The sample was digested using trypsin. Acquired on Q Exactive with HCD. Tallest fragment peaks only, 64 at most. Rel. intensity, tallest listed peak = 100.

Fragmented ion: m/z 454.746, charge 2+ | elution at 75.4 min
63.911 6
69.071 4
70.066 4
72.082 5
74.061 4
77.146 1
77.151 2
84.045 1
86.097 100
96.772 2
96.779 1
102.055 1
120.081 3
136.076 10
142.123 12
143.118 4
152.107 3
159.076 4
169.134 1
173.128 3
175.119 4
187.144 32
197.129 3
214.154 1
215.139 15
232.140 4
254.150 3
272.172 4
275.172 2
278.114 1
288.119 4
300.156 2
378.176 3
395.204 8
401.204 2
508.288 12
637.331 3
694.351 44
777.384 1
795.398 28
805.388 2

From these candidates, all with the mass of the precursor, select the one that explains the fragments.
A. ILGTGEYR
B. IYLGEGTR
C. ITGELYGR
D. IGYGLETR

Choice C (ITGELYGR). Matches (b and y ions) = 2 for A, 2 for B, 9 for C and 2 for D.

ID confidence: confident, 99%
Ion assignments:
m/z 175.119: y1
m/z 232.140: y2
m/z 395.204: y3
m/z 508.288: y4
m/z 637.331: y5
m/z 694.351: y6
m/z 795.398: y7
m/z 215.139: b2
m/z 401.204: b4
m/z 378.176: y3-NH3
m/z 777.384: y7-H2O
m/z 197.129: b2-H2O
m/z 254.150: b3-H2O
m/z 187.144: a2
m/z 159.076: internal TG
m/z 288.119: internal TGE
m/z 300.156: internal GEL
m/z 74.061: immonium T
m/z 84.045: immonium E-H2O
m/z 86.097: immonium L/I
m/z 102.055: immonium E
m/z 136.076: immonium Y